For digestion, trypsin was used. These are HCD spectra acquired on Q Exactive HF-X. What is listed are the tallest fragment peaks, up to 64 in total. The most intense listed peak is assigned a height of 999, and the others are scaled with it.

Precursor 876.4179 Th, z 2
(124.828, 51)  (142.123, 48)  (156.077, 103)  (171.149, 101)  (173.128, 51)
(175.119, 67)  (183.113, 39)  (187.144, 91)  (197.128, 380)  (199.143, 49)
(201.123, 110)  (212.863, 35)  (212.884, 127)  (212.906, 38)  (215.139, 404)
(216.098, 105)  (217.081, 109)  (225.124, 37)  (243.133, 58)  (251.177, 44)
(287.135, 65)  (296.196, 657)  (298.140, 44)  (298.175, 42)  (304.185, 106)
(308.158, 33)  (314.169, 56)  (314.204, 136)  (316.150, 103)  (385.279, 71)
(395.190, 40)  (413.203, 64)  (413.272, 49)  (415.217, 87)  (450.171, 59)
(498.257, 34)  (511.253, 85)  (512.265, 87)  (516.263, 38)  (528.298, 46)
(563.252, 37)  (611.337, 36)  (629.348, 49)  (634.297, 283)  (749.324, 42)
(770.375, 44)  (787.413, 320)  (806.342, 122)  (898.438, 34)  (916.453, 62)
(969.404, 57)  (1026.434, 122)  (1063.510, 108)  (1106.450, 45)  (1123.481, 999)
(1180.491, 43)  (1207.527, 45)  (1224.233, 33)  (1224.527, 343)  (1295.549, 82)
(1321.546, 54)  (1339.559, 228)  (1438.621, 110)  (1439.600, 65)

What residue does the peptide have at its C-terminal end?
R (arginine).

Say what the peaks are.
y1 = 175.119, y3 = 450.171, y4 = 563.252, y5 = 634.297, y6 = 749.324, y7 = 806.342, y8 = 969.404, y9 = 1026.434, y10 = 1123.481, y11 = 1224.527, y12 = 1339.559, y13 = 1438.621, b2 = 215.139, b3 = 314.204, b4 = 413.272, b5 = 528.298, b6 = 629.348, y10-NH3 = 1106.450, y12-H2O = 1321.546, b2-H2O = 197.128, b3-H2O = 296.196, b6-H2O = 611.337, a2 = 187.144, a4 = 385.279, internal VV-CO = 171.149, internal TV-CO = 173.128, internal TV-H2O = 183.113, internal VV = 199.143, internal TV = 201.123, internal DT = 217.081, internal VDT-H2O = 298.140, internal VVD = 314.169, internal VDT = 316.150, internal VDTP = 413.203, internal TVVD = 415.217

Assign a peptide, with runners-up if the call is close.
LTVVDTPGYGDAINC(cm)R (99%)

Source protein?
Septin-2 (Septin2, P42208, Mus musculus), residues 97 to 112 (not unique: other genes encoding it, 3).

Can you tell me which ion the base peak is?
For m/z 1123.481, the assignment is y10: the last 10 residues (PGYGDAINCR), charge 1+.